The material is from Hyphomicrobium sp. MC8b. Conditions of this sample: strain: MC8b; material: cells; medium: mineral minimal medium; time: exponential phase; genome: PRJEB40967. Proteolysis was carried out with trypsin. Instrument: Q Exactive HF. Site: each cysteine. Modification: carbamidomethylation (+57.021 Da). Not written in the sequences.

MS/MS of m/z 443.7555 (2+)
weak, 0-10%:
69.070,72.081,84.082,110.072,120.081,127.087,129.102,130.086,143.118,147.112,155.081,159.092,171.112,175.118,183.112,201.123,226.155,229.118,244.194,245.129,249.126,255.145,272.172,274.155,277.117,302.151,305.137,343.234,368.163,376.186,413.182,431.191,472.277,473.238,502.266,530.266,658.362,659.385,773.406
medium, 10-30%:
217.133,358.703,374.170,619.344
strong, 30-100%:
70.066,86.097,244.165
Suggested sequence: IGPFEVPK - near certain
PTMs: none
Elemental formula: C43H67N9O11
Theoretical neutral mass: 885.4960 Da
Precursor mass error: +0.5 ppm
Explained intensity: 90%
Precursor neutral mass: 885.496 Da
Ions assigned: {"70.066": "imm P", "72.081": "imm V", "84.082": "imm K-NH3", "86.097": "imm L/I", "120.081": "imm F", "127.087": "internal GP-CO", "129.102": "y1-H2O", "130.086": "y1-NH3", "143.118": "a2", "147.112": "y1", "155.081": "internal GP", "171.112": "b2", "201.123": "internal EV-CO", "217.133": "internal PF-CO", "226.155": "y2-H2O", "229.118": "internal EV", "244.165": "y2", "245.129": "internal PF", "277.117": "internal FE", "302.151": "internal GPF", "343.234": "y3", "358.703": "y6^2", "374.170": "internal PFE", "376.186": "internal FEV", "431.191": "internal GPFE", "472.277": "y4", "473.238": "internal PFEV", "619.344": "y5", "773.406": "y7"}